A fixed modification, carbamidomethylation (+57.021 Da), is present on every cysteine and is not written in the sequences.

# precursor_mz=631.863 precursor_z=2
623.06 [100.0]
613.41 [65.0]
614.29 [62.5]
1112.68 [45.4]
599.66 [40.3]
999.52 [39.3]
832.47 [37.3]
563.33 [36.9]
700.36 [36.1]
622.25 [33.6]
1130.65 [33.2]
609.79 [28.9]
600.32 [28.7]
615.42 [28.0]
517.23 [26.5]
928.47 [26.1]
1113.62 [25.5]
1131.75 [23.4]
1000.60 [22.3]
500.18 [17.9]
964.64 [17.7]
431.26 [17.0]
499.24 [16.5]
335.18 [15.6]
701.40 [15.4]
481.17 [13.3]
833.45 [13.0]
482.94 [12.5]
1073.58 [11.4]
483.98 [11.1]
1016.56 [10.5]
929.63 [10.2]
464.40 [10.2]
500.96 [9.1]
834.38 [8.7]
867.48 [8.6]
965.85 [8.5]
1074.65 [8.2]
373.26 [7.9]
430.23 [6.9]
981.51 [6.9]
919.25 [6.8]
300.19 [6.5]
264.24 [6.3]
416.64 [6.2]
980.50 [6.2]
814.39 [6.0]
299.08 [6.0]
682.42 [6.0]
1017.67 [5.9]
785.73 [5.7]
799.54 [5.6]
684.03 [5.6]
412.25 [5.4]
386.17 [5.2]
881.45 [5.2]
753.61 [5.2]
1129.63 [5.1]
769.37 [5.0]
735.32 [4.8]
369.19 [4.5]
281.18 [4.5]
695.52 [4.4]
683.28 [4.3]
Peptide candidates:
1. K[Label:2H(4)]GGPSPGDVEAIK[Label:2H(4)] - 99%
Cleavages seen: 10 of 12
Precursor neutral mass: 1261.711 Da
Stretches of unproven order: P4-S5, G7-D8
Assignments: 264.24: y2, 335.18: y3, 431.26: b5, 464.40: y4, 563.33: y5, 623.06: p-H2O++, 682.42: b8-H2O, 700.36: b8, 701.40: b8 M+1, 735.32: y7, 799.54: b9, 814.39: y8-H2O, 832.47: y8, 833.45: y8 M+1, 928.47: b10, 929.63: b10 M+1, 981.51: b11-H2O, 999.52: b11, 1000.60: b11 M+1, 1016.56: y10, 1017.67: y10 M+1, 1073.58: y11, 1074.65: y11 M+1, 1112.68: b12, 1130.65: y12, 1131.75: y12 M+1

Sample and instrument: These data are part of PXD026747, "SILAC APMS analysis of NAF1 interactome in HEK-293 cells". The sample comes from Homo sapiens. The sample: strain: Flp-In T-REx 293; material: cells; time: 3 h induction. Peptides were produced with trypsin as the protease. Spectrometer: LTQ Orbitrap Elite. Expect fragment mass errors of up to 0.5 m/z.